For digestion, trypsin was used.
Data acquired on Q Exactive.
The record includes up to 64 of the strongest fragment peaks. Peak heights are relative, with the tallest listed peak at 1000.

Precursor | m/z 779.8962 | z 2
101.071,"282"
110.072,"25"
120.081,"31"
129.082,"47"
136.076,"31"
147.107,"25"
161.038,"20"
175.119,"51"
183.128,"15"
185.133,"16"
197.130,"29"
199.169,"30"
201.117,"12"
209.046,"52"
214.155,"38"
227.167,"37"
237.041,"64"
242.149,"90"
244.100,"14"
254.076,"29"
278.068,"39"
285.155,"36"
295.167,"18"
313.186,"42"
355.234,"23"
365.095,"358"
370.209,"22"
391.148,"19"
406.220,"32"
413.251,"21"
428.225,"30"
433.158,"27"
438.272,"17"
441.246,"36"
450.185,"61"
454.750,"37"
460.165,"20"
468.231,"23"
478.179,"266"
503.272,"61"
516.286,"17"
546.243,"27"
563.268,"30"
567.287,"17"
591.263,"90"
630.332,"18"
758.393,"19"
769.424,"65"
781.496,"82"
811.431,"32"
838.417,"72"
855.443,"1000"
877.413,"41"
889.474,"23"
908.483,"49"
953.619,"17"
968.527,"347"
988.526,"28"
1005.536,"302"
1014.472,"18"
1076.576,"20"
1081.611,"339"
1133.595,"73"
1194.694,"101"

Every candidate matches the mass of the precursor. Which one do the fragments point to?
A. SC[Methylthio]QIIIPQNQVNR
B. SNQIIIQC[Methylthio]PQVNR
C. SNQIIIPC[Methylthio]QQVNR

Best fit: A
Matched b and y fragment ions: 12 for A, 2 for B and 2 for C.

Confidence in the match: firm, 99%
Peak labels: imm Q 101.071; y1+ 175.119; QI-CO internal 214.155; QI internal 242.149; QII internal 355.234; b3+ 365.095; C[Methylthio]QI internal 391.148; y7++ 428.225; a4+ 450.185; b4-H2O+ 460.165; b4+ 478.179; y4+ 516.286; a5+ 563.268; PQNQV internal 567.287; b5+ 591.263; y5+ 630.332; y6+ 758.393; y7-NH3+ 838.417; y7+ 855.443; y8+ 968.527; y9+ 1081.611; y10+ 1194.694